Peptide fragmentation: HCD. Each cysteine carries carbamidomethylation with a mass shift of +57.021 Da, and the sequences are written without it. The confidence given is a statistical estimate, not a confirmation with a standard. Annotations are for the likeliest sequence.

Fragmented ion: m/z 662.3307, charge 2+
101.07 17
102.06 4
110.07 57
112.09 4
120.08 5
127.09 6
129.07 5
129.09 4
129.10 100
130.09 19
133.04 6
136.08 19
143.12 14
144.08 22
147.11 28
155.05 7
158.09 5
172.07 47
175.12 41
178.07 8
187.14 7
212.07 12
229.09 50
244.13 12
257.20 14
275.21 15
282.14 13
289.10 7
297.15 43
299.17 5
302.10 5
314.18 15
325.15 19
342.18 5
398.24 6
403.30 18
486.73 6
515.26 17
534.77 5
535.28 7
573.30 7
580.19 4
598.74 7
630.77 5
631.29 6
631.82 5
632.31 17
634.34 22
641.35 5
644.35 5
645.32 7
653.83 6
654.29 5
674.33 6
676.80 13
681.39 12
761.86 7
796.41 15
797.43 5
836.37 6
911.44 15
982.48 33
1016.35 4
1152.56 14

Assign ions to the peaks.
101.07	imm Q
129.10	y1-H2O
130.09	y1-NH3
136.08	imm Y
144.08	a1
147.11	y1
172.07	b1
212.07	b2-NH3
229.09	b2
257.20	y2-H2O
275.21	y2
302.10	int(ADD)
314.18	a3
325.15	b3-NH3
342.18	b3
403.30	y3
681.39	y5
796.41	y6
982.48	y8

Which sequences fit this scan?
(+43.01)-QGIADDYDKKK
Conf.: secure

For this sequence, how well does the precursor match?
Calculation gives m/z 662.3306, hence an error of +0.2 ppm.

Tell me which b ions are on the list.
b1, b2 and b3.

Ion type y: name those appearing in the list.
y1, y2, y3, y5, y6 and y8.

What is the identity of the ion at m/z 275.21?
Ion y2 is the peak at m/z 275.21: the last 2 residues (KK), charge 1+.